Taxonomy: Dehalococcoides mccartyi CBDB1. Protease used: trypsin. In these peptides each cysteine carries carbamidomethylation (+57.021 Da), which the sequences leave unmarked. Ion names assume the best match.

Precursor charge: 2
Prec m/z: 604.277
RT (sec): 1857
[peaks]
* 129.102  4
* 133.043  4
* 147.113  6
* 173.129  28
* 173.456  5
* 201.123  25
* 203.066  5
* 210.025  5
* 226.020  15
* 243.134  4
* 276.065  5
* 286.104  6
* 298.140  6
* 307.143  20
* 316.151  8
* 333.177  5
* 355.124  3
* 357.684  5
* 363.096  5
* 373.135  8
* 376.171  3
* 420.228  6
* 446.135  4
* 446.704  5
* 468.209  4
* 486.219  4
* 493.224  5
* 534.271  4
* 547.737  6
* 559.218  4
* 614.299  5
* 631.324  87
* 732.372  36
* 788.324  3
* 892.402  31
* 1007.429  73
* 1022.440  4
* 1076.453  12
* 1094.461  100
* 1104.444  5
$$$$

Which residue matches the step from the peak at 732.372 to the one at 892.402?
The residue matching the gap of 160.030 is cysteine (C) with carbamidomethylation, residue mass 160.031.

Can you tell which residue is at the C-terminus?
Lysine, symbol K.

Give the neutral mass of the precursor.
That works out to 1206.539 Da: (m/z − 1.00728) × 2.

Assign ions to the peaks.
y1-18 129.10, imm C(cam) 133.04, y1 147.11, a2 173.13, b2 201.12, SD internal 203.07, DC internal 276.07, b3-18 298.14, y2 307.14, b3 316.15, y6-18(2+) 357.68, SDC internal 363.10, y3 420.23, y7(2+) 446.70, y4 534.27, y9(2+) 547.74, b5-18 559.22, y5-17 614.30, y5 631.32, y6 732.37, b7 788.32, y7 892.40, y8 1007.43, y9-18 1076.45, y9 1094.46

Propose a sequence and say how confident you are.
ISDCTPNLCK - 0.99

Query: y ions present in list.
y1, y2, y3, y4, y5, y6, y7, y8 and y9.

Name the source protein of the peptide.
Dihydroxy-acid dehydratase (ilvD, Q3ZXH9), residues 297 to 306.

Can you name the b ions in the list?
b2, b3 and b7.

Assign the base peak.
The ion y9 gives the peak at m/z 1094.461; it corresponds to the last 9 residues (SDCTPNLCK), charge 1+.